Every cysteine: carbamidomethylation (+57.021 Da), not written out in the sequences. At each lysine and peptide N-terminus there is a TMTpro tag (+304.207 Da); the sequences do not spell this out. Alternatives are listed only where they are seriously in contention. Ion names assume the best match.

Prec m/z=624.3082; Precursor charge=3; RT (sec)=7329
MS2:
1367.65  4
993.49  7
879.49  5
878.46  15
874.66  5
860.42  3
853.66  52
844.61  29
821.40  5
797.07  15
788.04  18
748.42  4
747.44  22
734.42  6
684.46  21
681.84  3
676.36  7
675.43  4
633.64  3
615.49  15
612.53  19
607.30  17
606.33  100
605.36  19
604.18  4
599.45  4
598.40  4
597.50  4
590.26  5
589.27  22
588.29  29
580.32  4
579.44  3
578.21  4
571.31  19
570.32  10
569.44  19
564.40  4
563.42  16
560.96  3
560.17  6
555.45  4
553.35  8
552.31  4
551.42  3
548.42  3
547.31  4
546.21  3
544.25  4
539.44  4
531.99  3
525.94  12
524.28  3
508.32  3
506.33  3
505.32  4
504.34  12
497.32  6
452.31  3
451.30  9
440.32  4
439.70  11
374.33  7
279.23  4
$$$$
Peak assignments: y2 +LF at 279.23; y4 +PQ at 504.34; y5 +T at 605.36; y6 +E at 734.42; y7 +S at 821.40; b2 +IE at 547.31; b3 +E at 676.36; b4 +A at 747.44; b7^2 +MDG at 525.94; b8^2 +S at 569.44; b10 +ET at 1367.65; b10^2 at 684.46; b12^2 +PQ at 797.07; b13^2 +L at 853.66; y5-NH3 at 588.29; b10-H2O^2 at 675.43; b12-H2O^2 at 788.04; b13-H2O^2 at 844.61; b5^2 or y8^2 at 439.70; y8 or b5 at 878.46; y4+i at 505.32; b4+i at 748.42
Top candidate: IEEAMDGSETPQLF [0.90]
Formula: C75[13C]7H128N16[15N]2O29S
Monoisotopic mass: 1869.8991 Da
Backbone bonds with an ion: 9 of 13
Peptide ends: one end was not made by the enzyme
Order not shown by the fragments: I1-E2, M5-G7, P11-Q12

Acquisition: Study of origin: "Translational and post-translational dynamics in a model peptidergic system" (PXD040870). Sampled organism(s): Rattus norvegicus. Recorded for this sample: strain: Sprague Dawley; material: supraoptic nucleus (neuronal cell bodies); group: treatments mixed within TMT plex: control and 48 h water deprivation; fraction: 13. Peptides were generated by digestion with trypsin. Mass spectrometer Orbitrap Fusion Lumos, fragmentation CID. MS2 resolution: low (0.5 m/z tolerance).